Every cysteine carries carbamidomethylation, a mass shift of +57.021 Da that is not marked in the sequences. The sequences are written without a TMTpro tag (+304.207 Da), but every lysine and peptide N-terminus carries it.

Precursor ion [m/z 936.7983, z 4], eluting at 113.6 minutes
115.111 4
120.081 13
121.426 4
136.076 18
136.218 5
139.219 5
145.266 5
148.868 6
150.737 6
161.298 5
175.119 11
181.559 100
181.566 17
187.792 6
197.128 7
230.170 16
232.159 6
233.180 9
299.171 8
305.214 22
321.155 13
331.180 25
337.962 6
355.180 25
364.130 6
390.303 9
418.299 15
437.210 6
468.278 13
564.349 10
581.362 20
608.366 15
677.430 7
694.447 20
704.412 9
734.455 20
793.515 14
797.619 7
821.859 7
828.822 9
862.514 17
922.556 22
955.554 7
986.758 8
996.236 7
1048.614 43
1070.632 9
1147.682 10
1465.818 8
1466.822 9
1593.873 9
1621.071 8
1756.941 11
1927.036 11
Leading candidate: IYKSDGIKGLYQGFNVSVQGIIIYR
P(correct): 99%
PTMs: only the fixed ones; Elemental formula: C156[13C]21H282N36[15N]6O45; Monoisotopic mass: 3743.1596 Da; Precursor error: +1.2 ppm; Explained intensity: 42%; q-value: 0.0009; Organism: Homo sapiens; Measured neutral mass: 3743.164 Da
Peak labels: 175.119 -> y1 | 564.349 -> y4 | 677.430 -> y5 | 734.455 -> y6 | 862.514 -> y7 | 1048.614 -> y9 | 1147.682 -> y10 | 1465.818 -> y13 | 1593.873 -> y14 | 1756.941 -> y15 | 1927.036 -> y17 | 418.299 -> b1 | 581.362 -> b2 | 608.366 -> b5^2 | 321.155 -> y2-NH3 | 390.303 -> a1 | 299.171 -> int QGI | 120.081 -> Imm-F | 136.076 -> Imm-Y | 305.214 -> cleaved tag | 1466.822 -> y13 M+1

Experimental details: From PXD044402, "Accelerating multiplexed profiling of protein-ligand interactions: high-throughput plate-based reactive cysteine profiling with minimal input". The material is from Homo sapiens. Recorded for this sample: strain: HEK293T; material: cell lysate; extract: DBIA-labelled cysteine peptides, streptavidin enrichment. The protease used was trypsin. Fragmentation was carried out by HCD, with Orbitrap Eclipse as the instrument.